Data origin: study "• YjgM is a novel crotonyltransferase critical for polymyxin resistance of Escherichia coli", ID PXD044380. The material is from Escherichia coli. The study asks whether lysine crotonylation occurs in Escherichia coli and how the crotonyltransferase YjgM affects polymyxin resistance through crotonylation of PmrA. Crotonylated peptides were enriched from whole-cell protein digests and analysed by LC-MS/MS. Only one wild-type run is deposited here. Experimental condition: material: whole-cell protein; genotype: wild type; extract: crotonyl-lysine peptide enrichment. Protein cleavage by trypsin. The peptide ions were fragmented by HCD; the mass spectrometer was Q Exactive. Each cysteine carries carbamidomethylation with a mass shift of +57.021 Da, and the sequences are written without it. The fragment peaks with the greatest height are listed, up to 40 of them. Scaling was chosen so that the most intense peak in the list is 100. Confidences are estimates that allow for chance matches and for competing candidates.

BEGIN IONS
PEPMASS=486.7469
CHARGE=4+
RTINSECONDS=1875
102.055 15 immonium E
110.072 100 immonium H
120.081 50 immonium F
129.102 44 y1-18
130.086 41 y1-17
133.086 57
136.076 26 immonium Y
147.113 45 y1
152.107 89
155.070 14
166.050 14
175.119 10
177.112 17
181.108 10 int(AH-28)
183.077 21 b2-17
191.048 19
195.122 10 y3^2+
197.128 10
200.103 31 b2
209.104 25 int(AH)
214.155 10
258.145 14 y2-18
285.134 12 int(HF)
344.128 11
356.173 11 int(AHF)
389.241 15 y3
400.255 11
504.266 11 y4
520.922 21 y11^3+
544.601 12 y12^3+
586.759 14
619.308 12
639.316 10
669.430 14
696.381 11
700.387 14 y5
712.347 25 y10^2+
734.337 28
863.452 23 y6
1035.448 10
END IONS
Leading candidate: AQIAHFFEHYK[Crotonyl]DLEK, 99%
Error: +0.4 ppm
Explained intensity: 61%
Backbone bonds with an ion: 9 of 14
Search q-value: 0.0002
Taxon: Escherichia coli
Observed mass: 1942.958 Da
Residues the ladder does not order: A1-Q2, F6-H9, L13-E14